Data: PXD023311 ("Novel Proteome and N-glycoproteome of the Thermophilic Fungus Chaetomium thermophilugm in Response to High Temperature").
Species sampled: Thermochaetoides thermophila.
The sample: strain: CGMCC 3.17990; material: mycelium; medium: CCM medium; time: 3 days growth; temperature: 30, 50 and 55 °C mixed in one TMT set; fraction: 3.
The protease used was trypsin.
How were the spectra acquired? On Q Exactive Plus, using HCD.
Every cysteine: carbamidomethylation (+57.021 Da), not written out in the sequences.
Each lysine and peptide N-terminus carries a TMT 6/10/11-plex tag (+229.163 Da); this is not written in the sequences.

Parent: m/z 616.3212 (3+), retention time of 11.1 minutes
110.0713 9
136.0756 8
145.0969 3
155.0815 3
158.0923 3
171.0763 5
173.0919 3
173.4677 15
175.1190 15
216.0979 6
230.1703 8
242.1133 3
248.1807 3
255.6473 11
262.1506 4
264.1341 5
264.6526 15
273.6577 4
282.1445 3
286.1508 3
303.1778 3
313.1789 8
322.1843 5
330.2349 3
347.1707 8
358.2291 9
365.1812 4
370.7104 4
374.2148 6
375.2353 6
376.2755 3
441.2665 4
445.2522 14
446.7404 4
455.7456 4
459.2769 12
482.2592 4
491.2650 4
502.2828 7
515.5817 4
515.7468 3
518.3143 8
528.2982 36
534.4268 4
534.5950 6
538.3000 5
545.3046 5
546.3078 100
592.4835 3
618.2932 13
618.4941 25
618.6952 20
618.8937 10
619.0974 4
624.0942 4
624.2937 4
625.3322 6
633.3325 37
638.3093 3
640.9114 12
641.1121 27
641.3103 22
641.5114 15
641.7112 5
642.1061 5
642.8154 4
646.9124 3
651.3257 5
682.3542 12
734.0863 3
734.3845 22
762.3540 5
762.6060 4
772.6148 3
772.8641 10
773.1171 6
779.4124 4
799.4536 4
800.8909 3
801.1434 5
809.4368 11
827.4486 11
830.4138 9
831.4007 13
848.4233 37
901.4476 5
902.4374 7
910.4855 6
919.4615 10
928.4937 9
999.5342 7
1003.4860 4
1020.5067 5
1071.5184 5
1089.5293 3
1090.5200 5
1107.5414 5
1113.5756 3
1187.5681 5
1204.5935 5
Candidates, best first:
- QTSPPSTANTSTAAQR - fair
- QTSPPSTANTTSAAQR - speculative
Two adjacent residues could be the other way round.
Precursor neutral mass: 1845.942 Da
Assigned peaks (first sequence): 145.0969 internal TA-CO | 155.0815 internal TA-H2O | 158.0923 y1-NH3 | 173.0919 internal TA | 175.1190 y1 | 216.0979 internal NT | 230.1703 cleaved tag | 264.1341 internal SPP-H2O | 282.1445 internal SPP | 286.1508 y2-NH3 | 303.1778 y2 | 330.2349 a1 | 358.2291 b1 | 374.2148 y3 | 441.2665 b2-H2O | 445.2522 y4 | 459.2769 b2 | 518.3143 a3 | 528.2982 b3-H2O | 546.3078 b3 | 633.3325 y6 | 642.8154 y13-NH3(2+) | 651.3257 y13(2+) | 734.3845 y7 | 799.4536 a6 | 809.4368 b6-H2O | 827.4486 b6 | 830.4138 y8-H2O | 831.4007 y8-NH3 | 848.4233 y8 | 901.4476 y9-H2O | 902.4374 y9-NH3 | 910.4855 b7-H2O | 919.4615 y9 | 928.4937 b7 | 999.5342 b8 | 1003.4860 y10-NH3 | 1020.5067 y10 | 1089.5293 y11-H2O | 1090.5200 y11-NH3 | 1107.5414 y11 | 1113.5756 b9 | 1187.5681 y12-NH3 | 1204.5935 y12